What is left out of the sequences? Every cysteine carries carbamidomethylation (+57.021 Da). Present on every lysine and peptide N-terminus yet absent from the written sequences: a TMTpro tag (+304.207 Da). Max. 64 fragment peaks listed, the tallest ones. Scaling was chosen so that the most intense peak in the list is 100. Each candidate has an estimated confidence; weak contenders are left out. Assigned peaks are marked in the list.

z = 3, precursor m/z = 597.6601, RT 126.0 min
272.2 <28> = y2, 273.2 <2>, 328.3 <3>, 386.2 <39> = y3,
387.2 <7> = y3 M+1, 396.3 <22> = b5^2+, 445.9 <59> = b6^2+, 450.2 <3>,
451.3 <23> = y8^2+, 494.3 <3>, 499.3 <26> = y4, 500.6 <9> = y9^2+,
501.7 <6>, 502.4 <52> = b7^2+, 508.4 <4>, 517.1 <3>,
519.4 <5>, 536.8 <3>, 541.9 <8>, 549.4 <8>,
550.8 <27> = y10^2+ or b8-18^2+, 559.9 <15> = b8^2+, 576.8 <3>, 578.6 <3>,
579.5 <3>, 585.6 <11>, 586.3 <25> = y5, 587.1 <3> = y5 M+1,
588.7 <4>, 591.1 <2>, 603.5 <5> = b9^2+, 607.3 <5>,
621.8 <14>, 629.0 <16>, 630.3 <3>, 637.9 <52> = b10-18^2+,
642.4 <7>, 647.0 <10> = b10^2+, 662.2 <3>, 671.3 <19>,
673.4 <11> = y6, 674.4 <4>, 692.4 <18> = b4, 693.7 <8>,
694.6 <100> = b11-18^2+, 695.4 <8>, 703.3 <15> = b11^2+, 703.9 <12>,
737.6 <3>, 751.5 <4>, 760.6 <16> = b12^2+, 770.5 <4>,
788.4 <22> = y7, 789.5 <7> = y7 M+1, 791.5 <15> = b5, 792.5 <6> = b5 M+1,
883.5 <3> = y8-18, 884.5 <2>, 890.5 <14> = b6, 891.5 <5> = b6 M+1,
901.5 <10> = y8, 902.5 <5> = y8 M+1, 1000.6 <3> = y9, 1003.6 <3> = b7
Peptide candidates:
1) GGSWVVIDSSINPR - 99%
Modified residues: only the fixed ones; Molecular formula: C73[13C]7H128N20[15N]2O24; Calculated monoisotopic mass: 1789.9647 Da; Matched intensity: 78%; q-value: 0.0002; Protein: Acetyl-CoA carboxylase 1 (ACACA, Q13085); Location: 2090-2103; Measured neutral mass: 1789.958 Da

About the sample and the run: organism=Homo sapiens. Proteins were proteolysed with trypsin. Data were collected with CID fragmentation on Orbitrap Fusion. The fragment scans are low resolution (about ±0.5 m/z).